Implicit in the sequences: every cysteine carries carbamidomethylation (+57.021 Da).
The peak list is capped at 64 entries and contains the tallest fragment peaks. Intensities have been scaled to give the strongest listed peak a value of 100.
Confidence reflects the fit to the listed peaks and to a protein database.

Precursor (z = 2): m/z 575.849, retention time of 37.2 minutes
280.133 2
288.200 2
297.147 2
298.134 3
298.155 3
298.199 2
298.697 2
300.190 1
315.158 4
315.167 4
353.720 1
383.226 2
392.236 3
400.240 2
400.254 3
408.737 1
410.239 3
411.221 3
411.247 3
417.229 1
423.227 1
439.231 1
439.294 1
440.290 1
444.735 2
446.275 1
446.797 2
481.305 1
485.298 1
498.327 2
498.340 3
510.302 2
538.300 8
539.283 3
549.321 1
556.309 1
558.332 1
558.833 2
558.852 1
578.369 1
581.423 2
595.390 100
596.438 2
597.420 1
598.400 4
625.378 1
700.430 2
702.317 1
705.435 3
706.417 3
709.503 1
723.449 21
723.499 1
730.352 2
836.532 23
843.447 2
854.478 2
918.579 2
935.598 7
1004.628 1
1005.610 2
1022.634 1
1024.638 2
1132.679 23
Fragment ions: y2 = 288.200; y4 = 498.340; y5 = 595.390; y5++ = 298.199; y6 = 723.449; y7 = 836.532; y8 = 935.598; y9 = 1022.634; b3 = 315.167; b5 = 556.309; y4-NH3 = 481.305; y5-NH3 = 578.369; y6-NH3 = 706.417; y6-NH3++ = 353.720; y8-NH3 = 918.579; y9-H2O = 1004.628; y9-NH3 = 1005.610; b4-H2O = 410.239; b4-NH3 = 411.221; b5-H2O = 538.300; b5-NH3 = 539.283; internal-SVL = 300.190
Leading candidate: QSVLQPPLIR
Estimated probability: 99%
Runners-up: none found
PTMs: none
Formula: C52H91N15O14
Calculated mass: 1149.6870 Da
Bonds covered: 7 of 9
Organism: Caulobacter vibrioides
Cleavage: one end was not made by the enzyme

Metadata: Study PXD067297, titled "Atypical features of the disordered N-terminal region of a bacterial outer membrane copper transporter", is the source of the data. Sample origin: Caulobacter vibrioides NA1000. Recorded for this sample: strain: NA1000; medium: PYE. Protein cleavage by trypsin. Tandem mass spectra were obtained on timsTOF Pro.